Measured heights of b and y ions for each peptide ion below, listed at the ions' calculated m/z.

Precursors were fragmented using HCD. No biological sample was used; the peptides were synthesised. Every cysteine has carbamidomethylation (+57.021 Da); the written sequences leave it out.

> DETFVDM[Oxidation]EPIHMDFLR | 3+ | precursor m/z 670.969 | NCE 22
245.08, 28 "b2" / 346.12, 20 "b3" / 493.19, 8 "b4" / 514.77, 4 "y8++" / 579.29, 2 "y9++" / 592.26, 7 "b5"
652.81, 8 "y10++" / 710.32, 55 "y11++" / 759.86, 100 "y12++" / 818.40, 2 "y6" / 833.39, 59 "y13++" / 883.92, 70 "y14++"
1028.53, 2 "y8"

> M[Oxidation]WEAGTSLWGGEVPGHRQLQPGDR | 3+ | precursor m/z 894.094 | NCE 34
175.12, 98 "y1" / 334.12, 79 "b2" / 444.22, 45 "y4" / 463.16, 72 "b3" / 534.20, 12 "b4" / 572.28, 9 "y5"
630.83, 47 "y11++" / 680.37, 39 "y12++" / 773.40, 19 "y14++" / 801.91, 69 "y15++" / 813.42, 9 "y7" / 894.95, 100 "y16++"
951.49, 24 "y17++" / 995.01, 37 "y18++" / 1045.53, 16 "y19++" / 1074.04, 63 "y20++" / 1109.56, 71 "y21++" / 1174.08, 37 "y22++"

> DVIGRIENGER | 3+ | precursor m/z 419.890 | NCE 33
175.12, 10 "y1" / 215.10, 6 "b2" / 361.18, 3 "y3" / 465.74, 35 "y8++" / 475.23, 5 "y4" / 522.28, 100 "y9++"
604.27, 4 "y5" / 717.35, 6 "y6"

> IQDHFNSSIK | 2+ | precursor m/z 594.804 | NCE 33
147.11, 93 "y1" / 242.15, 51 "b2" / 260.20, 24 "y2" / 347.23, 11 "y3" / 357.18, 22 "b3" / 378.18, 4 "b6++"
416.72, 40 "y7++" / 421.69, 4 "b7++" / 434.26, 14 "y4" / 474.23, 40 "y8++" / 494.24, 19 "b4" / 521.75, 2 "b9++"
538.26, 53 "y9++" / 548.30, 34 "y5" / 641.30, 17 "b5" / 695.37, 58 "y6" / 755.35, 13 "b6" / 832.43, 49 "y7"
842.38, 10 "b7" / 929.41, 29 "b8" / 947.46, 100 "y8" / 1042.50, 8 "b9" / 1075.52, 12 "y9"

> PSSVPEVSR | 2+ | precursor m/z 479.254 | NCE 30
175.12, 4 "y1" / 185.09, 14 "b2" / 262.15, 1 "y2" / 272.12, 17 "b3" / 294.16, 8 "y5++" / 361.22, 5 "y3"
371.19, 6 "b4" / 490.26, 2 "y4" / 587.31, 100 "y5" / 686.38, 8 "y6" / 773.42, 35 "y7" / 860.45, 41 "y8"

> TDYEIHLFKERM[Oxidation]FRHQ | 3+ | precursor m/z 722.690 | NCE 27
147.08, 12 "y1" / 217.08, 33 "b2" / 284.14, 6 "y2" / 380.15, 20 "b3" / 445.72, 4 "y6++" / 509.19, 35 "b4"
510.25, 4 "y7++" / 574.29, 8 "y8++" / 622.27, 8 "b5" / 647.83, 27 "y9++" / 704.37, 41 "y10++" / 734.34, 2 "y5"
759.33, 10 "b6" / 772.90, 100 "y11++" / 829.44, 55 "y12++" / 872.41, 8 "b7" / 893.96, 37 "y13++" / 941.97, 6 "b14++"
975.49, 41 "y14++" / 1010.50, 4 "b15++" / 1019.48, 2 "y7" / 1033.01, 8 "y15++"